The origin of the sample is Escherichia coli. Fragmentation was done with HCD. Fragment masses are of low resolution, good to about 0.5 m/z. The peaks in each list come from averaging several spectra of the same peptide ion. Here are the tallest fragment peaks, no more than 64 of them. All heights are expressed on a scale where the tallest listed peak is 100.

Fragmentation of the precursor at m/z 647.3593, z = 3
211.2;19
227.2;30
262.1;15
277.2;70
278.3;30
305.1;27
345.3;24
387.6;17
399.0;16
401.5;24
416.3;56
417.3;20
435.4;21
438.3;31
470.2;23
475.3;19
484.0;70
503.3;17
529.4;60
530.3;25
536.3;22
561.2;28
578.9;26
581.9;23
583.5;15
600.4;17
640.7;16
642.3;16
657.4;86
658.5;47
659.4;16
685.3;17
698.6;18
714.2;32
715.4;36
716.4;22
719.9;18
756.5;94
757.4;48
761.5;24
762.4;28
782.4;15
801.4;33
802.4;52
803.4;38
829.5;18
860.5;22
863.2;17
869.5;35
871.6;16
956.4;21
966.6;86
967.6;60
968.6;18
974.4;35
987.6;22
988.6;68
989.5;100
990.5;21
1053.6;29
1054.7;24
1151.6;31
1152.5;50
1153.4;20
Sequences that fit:
#1 MN(+0.98)KQPSSLSPLVQLAGIR (confidence 0.99)
Modified residues: deamidation on N2 | Monoisotopic mass: 1939.0561 Da | Backbone bonds with an ion: 11 of 17
Interpreted peaks:
211.2;19 [unassigned]
227.2;30 [unassigned]
262.1;15 [unassigned]
277.2;70 [unassigned]
278.3;30 [unassigned]
305.1;27 [unassigned]
345.3;24 [y3]
387.6;17 [b7++]
399.0;16 [unassigned]
401.5;24 [unassigned]
416.3;56 [y4]
417.3;20 [y4 M+1]
435.4;21 [y8++ or b8-H2O++]
438.3;31 [unassigned]
470.2;23 [unassigned]
475.3;19 [unassigned]
484.0;70 [y9++]
503.3;17 [b4]
529.4;60 [y5]
530.3;25 [y5 M+1]
536.3;22 [b10++]
561.2;28 [unassigned]
578.9;26 [unassigned]
581.9;23 [unassigned]
583.5;15 [unassigned]
600.4;17 [b5]
640.7;16 [unassigned]
642.3;16 [b12++]
657.4;86 [y6]
658.5;47 [y6 M+1]
659.4;16 [unassigned]
685.3;17 [unassigned]
698.6;18 [unassigned]
714.2;32 [unassigned]
715.4;36 [unassigned]
716.4;22 [unassigned]
719.9;18 [y14++]
756.5;94 [y7]
757.4;48 [y7 M+1]
761.5;24 [unassigned]
762.4;28 [unassigned]
782.4;15 [unassigned]
801.4;33 [unassigned]
802.4;52 [unassigned]
803.4;38 [unassigned]
829.5;18 [unassigned]
860.5;22 [unassigned]
863.2;17 [unassigned]
869.5;35 [y8]
871.6;16 [unassigned]
956.4;21 [b9-H2O]
966.6;86 [y9]
967.6;60 [y9 M+1]
968.6;18 [unassigned]
974.4;35 [b9]
987.6;22 [unassigned]
988.6;68 [unassigned]
989.5;100 [unassigned]
990.5;21 [unassigned]
1053.6;29 [y10]
1054.7;24 [y10 M+1]
1151.6;31 [unassigned]
1152.5;50 [unassigned]
1153.4;20 [unassigned]